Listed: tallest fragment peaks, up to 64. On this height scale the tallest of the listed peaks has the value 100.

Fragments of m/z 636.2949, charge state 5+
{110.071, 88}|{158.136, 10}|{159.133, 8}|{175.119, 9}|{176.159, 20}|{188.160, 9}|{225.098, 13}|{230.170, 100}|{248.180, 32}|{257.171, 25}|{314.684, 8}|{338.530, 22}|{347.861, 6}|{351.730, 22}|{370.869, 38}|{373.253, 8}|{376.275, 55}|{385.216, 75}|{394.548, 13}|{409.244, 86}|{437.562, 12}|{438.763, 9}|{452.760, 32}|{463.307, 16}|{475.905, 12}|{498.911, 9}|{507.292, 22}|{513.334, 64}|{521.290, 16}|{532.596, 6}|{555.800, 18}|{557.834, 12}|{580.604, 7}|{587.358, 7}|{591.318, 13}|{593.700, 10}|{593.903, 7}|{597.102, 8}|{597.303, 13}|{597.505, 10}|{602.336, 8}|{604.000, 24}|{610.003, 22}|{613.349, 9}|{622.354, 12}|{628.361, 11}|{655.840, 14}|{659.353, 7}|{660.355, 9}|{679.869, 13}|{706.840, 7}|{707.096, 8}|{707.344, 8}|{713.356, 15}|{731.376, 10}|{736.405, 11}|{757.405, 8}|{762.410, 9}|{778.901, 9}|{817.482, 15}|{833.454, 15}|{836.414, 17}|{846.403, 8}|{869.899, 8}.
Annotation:
y1	376.275
y2	513.334
y2++	257.171
y3	628.361
y3++	314.684
y4	757.405
y5++	557.834
y6++	622.354
y7++	679.869
b2++	351.730
b3	817.482
b3++	409.244
b4++	452.760
b5++	521.290
b5+++	347.861
y6-H2O++	613.349
y9-H3PO4++	778.901
y10-H3PO4++	836.414
b6-H3PO4++	555.800
b7-H3PO4++	591.318
b8-H3PO4++	655.840
b9-H3PO4++	713.356
internal SH	225.098
internal DEK[TMT6plex]	602.336
internal EDEK[TMT6plex]	731.376
H immonium	110.071
intact tag	230.170
Possible sequences:
1. [TMT6plex]-K[TMT6plex]DDSHS[Phospho]AEDS[Phospho]EDEK[TMT6plex]EDHK[TMT6plex]: secure
Modified residues: a TMT 6/10/11-plex tag on the N-terminus, a TMT 6/10/11-plex tag on K1, phosphorylation on S6, phosphorylation on S10, a TMT 6/10/11-plex tag on K14 and a TMT 6/10/11-plex tag on K18; Molecular formula: C114[13C]16H207N29[15N]4O54P2; Theoretical neutral mass: 3176.4360 Da; Explained intensity: 57%; Bonds covered: 11 of 17; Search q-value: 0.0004; Taxon: Homo sapiens; Observed mass: 3176.438 Da

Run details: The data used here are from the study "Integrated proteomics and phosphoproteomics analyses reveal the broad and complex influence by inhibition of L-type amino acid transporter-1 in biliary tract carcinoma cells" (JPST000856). The sample comes from Homo sapiens. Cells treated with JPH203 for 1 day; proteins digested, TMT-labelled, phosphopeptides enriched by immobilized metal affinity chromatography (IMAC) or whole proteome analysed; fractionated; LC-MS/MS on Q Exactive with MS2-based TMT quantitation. Sample details: strain: KKU-213; material: biliary tract cancer cells; extract: IMAC phosphopeptide enrichment. Protease used: trypsin. Instrument for these spectra: Q Exactive.